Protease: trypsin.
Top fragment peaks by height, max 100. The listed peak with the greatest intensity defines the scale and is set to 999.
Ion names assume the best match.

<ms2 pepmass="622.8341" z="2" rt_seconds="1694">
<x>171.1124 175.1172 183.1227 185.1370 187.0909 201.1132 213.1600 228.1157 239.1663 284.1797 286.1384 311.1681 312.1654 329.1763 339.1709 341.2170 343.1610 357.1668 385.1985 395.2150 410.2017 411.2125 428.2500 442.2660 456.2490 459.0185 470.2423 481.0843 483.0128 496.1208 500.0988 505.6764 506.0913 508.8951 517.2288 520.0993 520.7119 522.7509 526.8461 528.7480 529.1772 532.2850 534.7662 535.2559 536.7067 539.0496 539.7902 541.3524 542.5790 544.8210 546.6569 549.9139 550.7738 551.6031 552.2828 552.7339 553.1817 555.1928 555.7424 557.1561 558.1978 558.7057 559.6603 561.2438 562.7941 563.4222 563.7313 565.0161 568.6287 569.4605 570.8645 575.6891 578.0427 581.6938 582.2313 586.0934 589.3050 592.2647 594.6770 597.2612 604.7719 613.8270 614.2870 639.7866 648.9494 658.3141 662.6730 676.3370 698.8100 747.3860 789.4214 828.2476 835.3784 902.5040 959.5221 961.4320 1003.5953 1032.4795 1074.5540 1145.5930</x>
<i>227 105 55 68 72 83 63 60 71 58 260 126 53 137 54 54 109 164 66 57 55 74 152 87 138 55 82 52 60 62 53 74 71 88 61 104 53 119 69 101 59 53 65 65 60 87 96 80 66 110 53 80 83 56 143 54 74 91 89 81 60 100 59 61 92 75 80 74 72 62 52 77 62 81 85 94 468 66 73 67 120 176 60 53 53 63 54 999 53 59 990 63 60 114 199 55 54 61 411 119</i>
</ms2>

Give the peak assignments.
y1 175.1172
y4 532.2850
y5 589.3050
y6 676.3370
y7 789.4214
y7++ 395.2150
y8 902.5040
y9 959.5221
y10 1074.5540
y11 1145.5930
b2 171.1124
b3 286.1384
b4 343.1610
b5 456.2490
a5 428.2500
prec-H2O++ 613.8270

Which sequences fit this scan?
VADGLLSGQQTR
Est. probability: 99%

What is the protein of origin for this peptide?
AP2 domain transcription factor AP2VIIa-4 (AP2VIIA4, S8F917), residues 1280 to 1291.

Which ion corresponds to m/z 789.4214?
m/z 789.4214 represents y7, namely the last 7 residues (LSGQQTR), charge 1+.

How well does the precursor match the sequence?
Theoretical m/z 622.8333; mass error +1.3 ppm.

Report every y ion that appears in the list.
y1, y4, y5, y6, y7, y8, y9, y10 and y11.